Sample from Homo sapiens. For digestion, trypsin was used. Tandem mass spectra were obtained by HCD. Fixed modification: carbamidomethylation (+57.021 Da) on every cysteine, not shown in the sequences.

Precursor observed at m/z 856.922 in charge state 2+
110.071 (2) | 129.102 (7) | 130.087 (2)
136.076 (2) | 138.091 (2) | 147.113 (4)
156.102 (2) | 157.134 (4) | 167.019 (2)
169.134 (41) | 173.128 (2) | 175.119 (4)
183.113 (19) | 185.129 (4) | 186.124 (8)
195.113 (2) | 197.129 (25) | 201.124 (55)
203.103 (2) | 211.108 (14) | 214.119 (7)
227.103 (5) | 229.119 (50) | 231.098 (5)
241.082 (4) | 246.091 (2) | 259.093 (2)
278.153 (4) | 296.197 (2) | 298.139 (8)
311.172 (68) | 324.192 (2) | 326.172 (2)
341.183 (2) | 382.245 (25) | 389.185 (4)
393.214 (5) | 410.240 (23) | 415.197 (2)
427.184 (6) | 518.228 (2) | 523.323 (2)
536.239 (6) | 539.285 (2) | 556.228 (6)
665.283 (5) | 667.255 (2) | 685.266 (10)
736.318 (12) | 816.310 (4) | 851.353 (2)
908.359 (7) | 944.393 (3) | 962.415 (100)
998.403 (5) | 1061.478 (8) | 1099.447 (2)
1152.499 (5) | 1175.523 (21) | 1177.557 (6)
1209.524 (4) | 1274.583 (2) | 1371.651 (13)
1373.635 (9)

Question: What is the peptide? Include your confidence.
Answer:
#1 EVIPVNVPEAQ[Deamidated]EEMK - 99%

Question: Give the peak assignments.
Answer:
ion	m/z
y1-H2O+	129.102
y1-NH3+	130.087
y1+	147.113
int PV-CO	169.134
int VN-CO	186.124
int PV	197.129
a2+	201.124
b2-H2O+	211.108
int VN	214.119
int PE	227.103
b2+	229.119
int Q[Deamidated]E-CO	231.098
int Q[Deamidated]E-H2O	241.082
int Q[Deamidated]E	259.093
y2+	278.153
int PEA	298.139
int PVN	311.172
b3-H2O+	324.192
int VPE	326.172
y3-H2O+	389.185
int PVNV	410.240
int PEAQ[Deamidated]	427.184
y4-H2O+	518.228
y4+	536.239
int PEAQ[Deamidated]E	556.228
y5+	665.283
int PEAQ[Deamidated]EE	685.266
y6+	736.318
y8+	962.415
y9+	1061.478
y10+	1175.523
y11+	1274.583
y12+	1371.651

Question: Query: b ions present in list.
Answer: b2.

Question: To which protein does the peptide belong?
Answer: Bifunctional glutamate/proline--tRNA ligase (EPRS1, P07814), residues 514 to 528.

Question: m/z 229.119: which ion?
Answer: Ion b2+ is the peak at m/z 229.119: the first 2 residues (EV), charge 1+.